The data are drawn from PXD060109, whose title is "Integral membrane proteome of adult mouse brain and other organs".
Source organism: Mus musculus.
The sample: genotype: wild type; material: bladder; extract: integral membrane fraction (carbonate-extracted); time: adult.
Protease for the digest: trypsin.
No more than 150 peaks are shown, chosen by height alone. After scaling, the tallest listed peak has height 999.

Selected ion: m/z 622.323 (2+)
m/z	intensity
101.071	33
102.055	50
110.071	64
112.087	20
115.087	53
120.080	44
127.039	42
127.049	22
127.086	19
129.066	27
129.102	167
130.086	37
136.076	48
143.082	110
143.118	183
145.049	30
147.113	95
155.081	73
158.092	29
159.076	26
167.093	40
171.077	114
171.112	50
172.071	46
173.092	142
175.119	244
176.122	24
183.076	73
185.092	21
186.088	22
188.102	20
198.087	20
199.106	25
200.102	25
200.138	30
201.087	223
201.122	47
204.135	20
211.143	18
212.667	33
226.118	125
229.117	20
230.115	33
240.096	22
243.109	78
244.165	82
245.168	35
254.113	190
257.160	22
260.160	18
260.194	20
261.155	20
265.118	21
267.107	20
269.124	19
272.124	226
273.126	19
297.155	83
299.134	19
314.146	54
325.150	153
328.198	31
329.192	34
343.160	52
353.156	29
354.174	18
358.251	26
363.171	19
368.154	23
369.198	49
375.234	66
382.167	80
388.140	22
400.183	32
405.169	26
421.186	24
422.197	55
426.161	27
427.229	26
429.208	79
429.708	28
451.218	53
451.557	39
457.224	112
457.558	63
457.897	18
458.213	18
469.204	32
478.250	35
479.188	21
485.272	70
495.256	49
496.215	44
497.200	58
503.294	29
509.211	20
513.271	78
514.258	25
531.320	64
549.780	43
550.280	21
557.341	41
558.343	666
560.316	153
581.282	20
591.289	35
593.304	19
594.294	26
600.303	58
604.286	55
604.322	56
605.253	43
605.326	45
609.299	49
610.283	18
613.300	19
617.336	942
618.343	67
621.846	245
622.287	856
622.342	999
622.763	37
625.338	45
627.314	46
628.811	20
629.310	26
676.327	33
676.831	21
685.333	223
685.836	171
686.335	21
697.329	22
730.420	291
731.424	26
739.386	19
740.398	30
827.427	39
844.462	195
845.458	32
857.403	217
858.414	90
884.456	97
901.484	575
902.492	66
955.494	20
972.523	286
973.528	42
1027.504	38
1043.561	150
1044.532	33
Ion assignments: 101.07 is immonium Q, 102.06 is a1+, 112.09 is immonium R-NH3, 115.09 is int AA-CO, 129.07 is int AG, 143.08 is int AA, 143.12 is int IG-CO, 158.09 is y1-NH3+, 171.11 is int IG, 172.07 is int GN, 173.09 is a2+, 175.12 is y1+, 176.12 is y1+ 13C, 183.08 is b2-H2O+, 186.09 is int GQ, 200.10 is int AAG, 201.09 is b2+, 201.12 is int TV, 230.12 is int QT, 243.11 is int AGN, 254.11 is b3-H2O+, 257.16 is y2-NH3+, 272.12 is b3+, 273.13 is b3+ 13C, 314.15 is int AAGN, 325.15 is b4-H2O+, 343.16 is b4+, 375.23 is y3+, 382.17 is b5-H2O+, 400.18 is b5+, 478.25 is y10-NH3++, 496.22 is b6-H2O+, 497.20 is b6-NH3+, 503.29 is y4+, 560.32 is y5+, 609.30 is b7-H2O+, 610.28 is b7-NH3+, 617.34 is y6+, 618.34 is y6+ 13C, 627.31 is b7+, 730.42 is y7+, 731.42 is y7+ 13C, 844.46 is y8+, 845.46 is y8+ 13C, 884.46 is y9-NH3+, 901.48 is y9+, 902.49 is y9+ 13C, 955.49 is y10-NH3+, 972.52 is y10+, 973.53 is y10+ 13C, 1043.56 is y11+
Ranked matches:
1. EAAAGNIGGQTVR (very high, 99%)
Intensity explained: 44% | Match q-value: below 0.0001 | Observed mass: 1242.631 Da | Order taken from the database: E1-A2, T11-V12